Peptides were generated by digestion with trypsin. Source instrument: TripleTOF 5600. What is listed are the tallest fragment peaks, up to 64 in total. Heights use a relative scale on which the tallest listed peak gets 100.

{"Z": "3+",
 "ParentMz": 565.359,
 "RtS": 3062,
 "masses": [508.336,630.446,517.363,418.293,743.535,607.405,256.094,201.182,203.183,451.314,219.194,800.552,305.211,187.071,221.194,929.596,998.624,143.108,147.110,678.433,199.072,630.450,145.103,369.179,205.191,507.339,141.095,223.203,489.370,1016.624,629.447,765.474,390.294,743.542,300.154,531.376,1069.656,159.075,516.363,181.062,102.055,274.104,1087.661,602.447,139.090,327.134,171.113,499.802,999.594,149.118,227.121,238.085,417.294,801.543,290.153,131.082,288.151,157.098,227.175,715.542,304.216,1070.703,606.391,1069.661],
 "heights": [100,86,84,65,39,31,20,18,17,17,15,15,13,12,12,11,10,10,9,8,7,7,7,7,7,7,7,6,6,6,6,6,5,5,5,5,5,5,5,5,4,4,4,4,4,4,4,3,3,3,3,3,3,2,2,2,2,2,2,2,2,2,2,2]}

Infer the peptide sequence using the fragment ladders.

Precursor neutral mass is 1693.055 Da (m/z 565.359, charge state 3+).

y series | from C-terminus | start H2O + H+ (19.018):
y1 451.314: +432.296 = K(+304.21)
y2 508.336: +57.022 = G
y3 607.405: +99.069 = V
y4 678.433: +71.028 = A
y5 765.474: +87.041 = S
The last y ion falls 928.59 short of MH+, which corresponds to a gap, not read here

b series from the N-terminal end, starting value H+ (1.007):
b1 418.293: +417.286 = L/I with the terminal +304.21
b2 517.363: +99.070 = V
b3 630.450: +113.087 = L/I
b4 743.535: +113.085 = L/I
b5 800.552: +57.017 = G
b6 929.596: +129.044 = E
b7 1016.624: +87.028 = S
b8 1087.661: +71.037 = A
Subtracting water and the last b ion from MH+: 588.39 = possibly K(+304.21) + R (order not shown)

The spectrum is assigned to [+304.2054]-LVLLGESAVGK[+304.2054], calculated mass 1693.060 Da. These steps cannot tell L from I.

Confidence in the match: almost certain
Peak annotations: 451.314 [y(1)], 508.336 [y(2)], 607.405 [y(3)], 678.433 [y(4)], 765.474 [y(5)], 418.293 [b(1)], 517.363 [b(2)], 630.450 [b(3)], 743.535 [b(4)], 800.552 [b(5)], 929.596 [b(6)], 1016.624 [b(7)], 1087.661 [b(8)], 998.624 [b(7)-H2O], 1069.656 [b(8)-H2O], 390.294 [a(1)], 489.370 [a(2)], 602.447 [a(3)], 131.082 [SA-CO internal], 157.098 [VG internal], 159.075 [SA internal], 171.113 [LG internal], 187.071 [GE internal], 227.175 [LL internal], 256.094 [GES-H2O internal], 274.104 [GES internal], 300.154 [LGE internal], 102.055 [imm(E)], 305.211 [intact tag]